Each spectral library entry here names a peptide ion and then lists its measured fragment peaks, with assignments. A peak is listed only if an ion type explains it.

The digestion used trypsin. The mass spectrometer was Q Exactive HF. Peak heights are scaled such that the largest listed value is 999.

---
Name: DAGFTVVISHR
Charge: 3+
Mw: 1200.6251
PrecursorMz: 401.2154
mz: [86.097, 88.040, 120.081, 159.076, 171.149, 173.128, 175.119, 177.102, 183.113, 185.164, 187.071, 199.144, 201.123, 205.098, 213.160, 231.112, 244.093, 249.124, 256.650, 288.134, 300.189, 306.144, 306.184, 312.180, 355.719, 397.241, 399.210, 406.241, 474.197, 495.268, 508.291, 512.294, 611.362, 710.432, 811.479]
I: [622, 98, 425, 975, 77, 298, 303, 273, 292, 85, 280, 42, 271, 158, 54, 44, 87, 51, 57, 193, 40, 213, 88, 51, 72, 63, 544, 50, 54, 44, 47, 763, 999, 302, 207]
ann: ["imm(L/I)", "a1", "imm(F)", "a2", "int. VV-CO", "int. TV-CO", "y1", "int. GF-CO", "int. TV-H2O", "int. VI-CO", "b2", "int. VV", "int. TV", "int. GF", "int. VI", "int. FT-H2O", "b3", "int. FT", "y4^2", "int. GFT-H2O", "int. TVV", "int. GFT", "y5^2", "y2", "y6^2", "y7-H2O^2", "y3", "y7^2", "b5-H2O", "y4-NH3", "y9^2", "y4", "y5", "y6", "y7"]
Confidence in the match: 99%

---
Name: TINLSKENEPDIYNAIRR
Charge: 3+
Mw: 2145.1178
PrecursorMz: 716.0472
mz: [175.119, 187.144, 200.140, 215.139, 228.134, 244.091, 329.182, 341.219, 453.270, 559.308, 644.670, 680.854, 736.866, 745.377, 809.420, 844.425, 852.937, 905.538, 909.481, 957.991, 966.503]
I: [249, 983, 146, 236, 154, 71, 417, 92, 361, 247, 296, 236, 80, 419, 348, 154, 999, 136, 322, 175, 802]
ann: ["y1", "a2", "int. IN-CO", "b2", "int. IN", "int. EN", "b3", "int. INL", "y7^2", "y9^2", "y16^3", "y11^2", "y12-NH3^2", "y12^2", "y13^2", "y14-NH3^2", "y14^2", "y7", "y15^2", "y16-NH3^2", "y16^2"]
Confidence in the match: 99%

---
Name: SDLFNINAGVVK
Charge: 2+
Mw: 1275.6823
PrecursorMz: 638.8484
mz: [120.081, 129.102, 130.087, 147.113, 175.072, 186.087, 200.140, 203.066, 228.135, 233.164, 243.109, 246.181, 261.158, 262.118, 288.155, 298.138, 316.150, 342.178, 345.248, 375.202, 402.271, 435.223, 463.218, 473.308, 570.319, 577.261, 587.351, 673.324, 690.346, 700.438, 797.455, 814.478, 944.528, 961.547, 1074.639]
I: [456, 164, 80, 181, 105, 44, 45, 297, 72, 206, 84, 248, 60, 105, 76, 52, 570, 170, 57, 100, 202, 60, 48, 212, 88, 38, 656, 37, 52, 461, 102, 999, 73, 701, 57]
ann: ["imm(F)", "y1-H2O", "y1-NH3", "y1", "a2", "int. NA", "int. NI-CO", "b2", "int. NI", "int. LF-CO", "int. NAG", "y2", "int. LF", "int. FN", "a3", "b3-H2O", "b3", "int. NIN", "y3", "int. LFN", "y4", "a4", "b4", "y5", "y6-NH3", "b5", "y6", "b6-NH3", "b6", "y7", "y8-NH3", "y8", "y9-NH3", "y9", "y10"]
Confidence in the match: 99%

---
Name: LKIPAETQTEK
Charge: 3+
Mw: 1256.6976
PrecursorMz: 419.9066
mz: [101.071, 102.055, 129.102, 130.087, 147.113, 242.187, 258.145, 276.156, 298.140, 355.271, 377.203, 411.224, 443.219, 452.225, 452.320, 487.251, 488.233, 505.259, 523.362, 588.301, 606.310, 717.341, 735.355, 788.381, 806.391, 885.433, 903.441]
I: [128, 301, 999, 177, 305, 233, 104, 73, 81, 196, 289, 74, 265, 131, 72, 80, 185, 125, 100, 63, 419, 175, 173, 71, 66, 121, 154]
ann: ["imm(Q)", "imm(E)", "y1-H2O", "y1-NH3", "y1", "b2", "y2-H2O", "y2", "int. PAE", "b3", "y3", "int. IPAE", "y8-H2O^2", "y8^2", "b4", "y4-H2O", "y4-NH3", "y4", "b5", "y5-H2O", "y5", "y6-H2O", "y6", "y7-H2O", "y7", "y8-H2O", "y8"]
Confidence in the match: 99%

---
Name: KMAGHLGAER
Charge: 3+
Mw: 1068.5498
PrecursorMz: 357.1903
mz: [84.081, 86.097, 104.053, 110.072, 158.093, 175.091, 175.119, 195.087, 203.084, 254.621, 263.134, 266.124, 341.685, 351.515, 370.197, 375.197, 388.197, 397.167, 405.717, 432.221, 471.235, 508.233, 525.258, 545.305, 739.382]
I: [999, 491, 105, 345, 49, 51, 275, 92, 40, 62, 78, 101, 225, 69, 133, 85, 59, 86, 213, 853, 216, 92, 117, 466, 105]
ann: ["imm(K-NH3)", "imm(L/I)", "imm(M)", "imm(H)", "y1-NH3", "int. MA-CO", "y1", "int. GH", "int. MA", "b5-NH3^2", "b5^2", "int. AGH", "y6^2", "prec-NH3^3", "y7^2", "y3", "b4", "int. MAGH", "y8^2", "y4", "y9^2", "b5-NH3", "b5", "y5", "y7"]
Confidence in the match: 99%